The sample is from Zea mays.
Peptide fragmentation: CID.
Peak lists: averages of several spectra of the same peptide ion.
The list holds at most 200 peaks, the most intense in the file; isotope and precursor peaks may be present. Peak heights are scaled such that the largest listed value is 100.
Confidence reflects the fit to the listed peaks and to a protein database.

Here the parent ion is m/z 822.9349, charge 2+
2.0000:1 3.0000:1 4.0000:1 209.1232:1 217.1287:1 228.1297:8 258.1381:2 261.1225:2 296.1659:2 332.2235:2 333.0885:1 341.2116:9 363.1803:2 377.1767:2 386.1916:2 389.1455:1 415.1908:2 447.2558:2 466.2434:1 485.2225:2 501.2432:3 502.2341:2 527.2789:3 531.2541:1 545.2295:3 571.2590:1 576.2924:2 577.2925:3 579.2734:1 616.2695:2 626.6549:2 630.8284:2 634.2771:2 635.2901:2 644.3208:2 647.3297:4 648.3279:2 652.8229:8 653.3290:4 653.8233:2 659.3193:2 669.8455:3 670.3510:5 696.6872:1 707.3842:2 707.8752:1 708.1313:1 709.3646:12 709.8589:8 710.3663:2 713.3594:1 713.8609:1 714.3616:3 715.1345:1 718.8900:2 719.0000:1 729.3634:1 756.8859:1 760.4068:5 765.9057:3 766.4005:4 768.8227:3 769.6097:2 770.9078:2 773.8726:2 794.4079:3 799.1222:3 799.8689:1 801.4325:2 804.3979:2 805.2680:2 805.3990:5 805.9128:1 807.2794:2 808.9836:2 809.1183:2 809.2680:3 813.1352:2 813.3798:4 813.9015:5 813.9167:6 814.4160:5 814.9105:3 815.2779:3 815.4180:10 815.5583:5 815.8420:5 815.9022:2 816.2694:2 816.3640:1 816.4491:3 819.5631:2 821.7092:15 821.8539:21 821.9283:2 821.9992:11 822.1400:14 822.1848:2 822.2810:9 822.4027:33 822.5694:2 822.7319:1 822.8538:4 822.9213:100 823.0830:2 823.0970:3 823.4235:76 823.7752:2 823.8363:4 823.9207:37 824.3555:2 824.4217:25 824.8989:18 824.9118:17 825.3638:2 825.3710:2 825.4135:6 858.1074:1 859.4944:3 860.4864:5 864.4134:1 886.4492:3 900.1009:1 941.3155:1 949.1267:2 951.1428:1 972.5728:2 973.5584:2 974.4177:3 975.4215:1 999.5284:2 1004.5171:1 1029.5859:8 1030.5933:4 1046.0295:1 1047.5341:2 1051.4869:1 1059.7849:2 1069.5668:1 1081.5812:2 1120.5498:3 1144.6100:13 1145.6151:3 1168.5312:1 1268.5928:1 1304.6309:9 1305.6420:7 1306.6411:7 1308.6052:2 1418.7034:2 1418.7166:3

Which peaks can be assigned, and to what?
y3 at 332.22 | y4 at 447.26 | y5 at 576.29 | y6 at 647.33 | y7 at 760.41 | y8 at 859.49 | y9 at 972.57 | y10 at 1029.59 | y11 at 1144.61 | y12 at 1304.63 | y12++ at 652.82 | y13++ at 709.36 | y14++ at 765.91 | b2 at 228.13 | b3 at 341.21 | b4 at 501.24 | b5 at 616.27 | b10 at 1069.57 | y12-NH3++ at 644.32 | y14-H2O++ at 756.89 | parent-H2O++ at 813.92 | parent++ at 822.92 | internal C[+57.0215]N[+0.9840]G at 333.09 | internal IC[+57.0215]N[+0.9840] at 389.15 | internal LIC[+57.0215]N[+0.9840] at 502.23 | y6 isotope at 648.33 | y12++ isotope at 653.33 | y12++ 2nd isotope at 653.82 | y13++ isotope at 709.86 | y13++ 2nd isotope at 710.37 | y14++ isotope at 766.40 | parent-H2O++ isotope at 814.42 | parent-H2O++ 2nd isotope at 814.91 | parent++ isotope at 823.42 | parent++ 2nd isotope at 823.92 | parent++ 3rd isotope at 824.42 | y10 isotope at 1030.59 | y11 isotope at 1145.62 | y12 isotope at 1305.64 | y12 2nd isotope at 1306.64

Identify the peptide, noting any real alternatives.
{"NLIC[+57.0215]N[+0.9840]GLVLAEDGKK": "99%"}